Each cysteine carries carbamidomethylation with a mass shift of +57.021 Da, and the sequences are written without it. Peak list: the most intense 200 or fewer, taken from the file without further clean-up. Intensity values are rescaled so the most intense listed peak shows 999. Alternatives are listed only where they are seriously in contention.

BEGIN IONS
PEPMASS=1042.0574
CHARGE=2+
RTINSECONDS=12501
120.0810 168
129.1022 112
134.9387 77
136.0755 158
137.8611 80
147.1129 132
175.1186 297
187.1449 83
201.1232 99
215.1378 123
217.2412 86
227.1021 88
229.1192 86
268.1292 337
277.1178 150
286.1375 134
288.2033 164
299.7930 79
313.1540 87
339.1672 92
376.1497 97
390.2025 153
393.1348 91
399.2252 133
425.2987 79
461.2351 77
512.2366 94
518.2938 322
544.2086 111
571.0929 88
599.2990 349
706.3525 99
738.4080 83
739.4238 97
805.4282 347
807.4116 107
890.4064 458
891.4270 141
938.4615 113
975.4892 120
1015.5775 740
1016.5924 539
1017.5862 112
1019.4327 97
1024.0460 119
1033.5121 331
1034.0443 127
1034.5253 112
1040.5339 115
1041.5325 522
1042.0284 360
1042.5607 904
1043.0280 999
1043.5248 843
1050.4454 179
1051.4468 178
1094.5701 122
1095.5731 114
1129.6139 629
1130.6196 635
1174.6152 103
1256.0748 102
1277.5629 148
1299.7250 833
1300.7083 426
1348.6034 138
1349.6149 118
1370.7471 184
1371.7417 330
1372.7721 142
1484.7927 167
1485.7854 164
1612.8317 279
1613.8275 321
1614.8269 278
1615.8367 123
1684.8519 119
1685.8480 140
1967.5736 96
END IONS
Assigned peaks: y1 = 175.1186, int(TL-CO) = 187.1449, int(IS) = 201.1232, int(TL) = 215.1378, b3-H2O = 268.1292, b3 = 286.1375, y2 = 288.2033, b4 = 399.2252, y4 = 518.2938, b6 = 599.2990, y7 = 805.4282, y15^2 = 807.4116, y9 = 1015.5775, y10 = 1129.6139, y10 isotope = 1130.6196, y12 = 1299.7250, y13 = 1370.7471, y14 = 1484.7927, y14 isotope = 1485.7854, y15 = 1613.8275, y15 isotope = 1614.8269, y15 2nd isotope = 1615.8367, y16 = 1684.8519, y16 isotope = 1685.8480
Match: PSTLAENAGLNPISTVTELR
Probability correct: 99%
Not ruled out: none close
Modifications: none | Elemental formula: C89H151N25O32 | Observed mass: 2082.100 Da

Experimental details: The sample is from Homo sapiens. Sample details: material: cell line; strain: IOSE7675. The spectra were recorded with HCD fragmentation.